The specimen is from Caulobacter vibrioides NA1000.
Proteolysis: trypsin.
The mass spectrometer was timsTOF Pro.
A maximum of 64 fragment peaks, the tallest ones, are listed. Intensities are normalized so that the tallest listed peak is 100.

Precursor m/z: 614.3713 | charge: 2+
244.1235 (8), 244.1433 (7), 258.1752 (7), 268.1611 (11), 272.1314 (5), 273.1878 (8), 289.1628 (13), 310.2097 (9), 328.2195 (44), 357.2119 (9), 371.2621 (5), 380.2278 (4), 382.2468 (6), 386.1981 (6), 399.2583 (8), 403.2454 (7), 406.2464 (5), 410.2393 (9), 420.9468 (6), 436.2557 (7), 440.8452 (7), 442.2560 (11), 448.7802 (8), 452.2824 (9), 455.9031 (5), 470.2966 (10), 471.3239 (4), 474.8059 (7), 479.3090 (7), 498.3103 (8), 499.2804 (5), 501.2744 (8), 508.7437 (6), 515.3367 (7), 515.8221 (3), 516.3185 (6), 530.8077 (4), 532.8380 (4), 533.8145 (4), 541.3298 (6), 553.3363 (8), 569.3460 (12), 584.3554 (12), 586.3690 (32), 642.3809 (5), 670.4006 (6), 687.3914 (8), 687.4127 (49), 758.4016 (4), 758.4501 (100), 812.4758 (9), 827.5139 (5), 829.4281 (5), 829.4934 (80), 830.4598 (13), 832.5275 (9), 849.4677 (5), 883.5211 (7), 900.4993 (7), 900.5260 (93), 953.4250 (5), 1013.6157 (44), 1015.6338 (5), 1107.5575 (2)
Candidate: TILAAATAILNR
Match probability: 99%
Explained intensity: 69%
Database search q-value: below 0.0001
Protein match: TetR-family transcriptional regulator (CCNA_03296, A0A0H3CCR9)
Residues: 23-34
Taxon: Caulobacter vibrioides
Precursor neutral mass: 1226.728 Da
Peaks accounted for: y2-NH3 at 272.1314, y2 at 289.1628, b3-H2O at 310.2097, b3 at 328.2195, internal-ATAI at 357.2119, a4 at 371.2621, b4 at 399.2583, y8-H2O 2+ at 406.2464, y9-NH3 2+ at 442.2560, b5-H2O at 452.2824, b5 at 470.2966, y4-NH3 at 498.3103, y4 at 515.3367, b6 at 541.3298, y5-NH3 at 569.3460, y5 at 586.3690, b7 at 642.3809, y6-NH3 at 670.4006, y6 at 687.4127, y7 at 758.4501, y8-NH3 at 812.4758, y8 at 829.4934, y9 at 900.5260, y10 at 1013.6157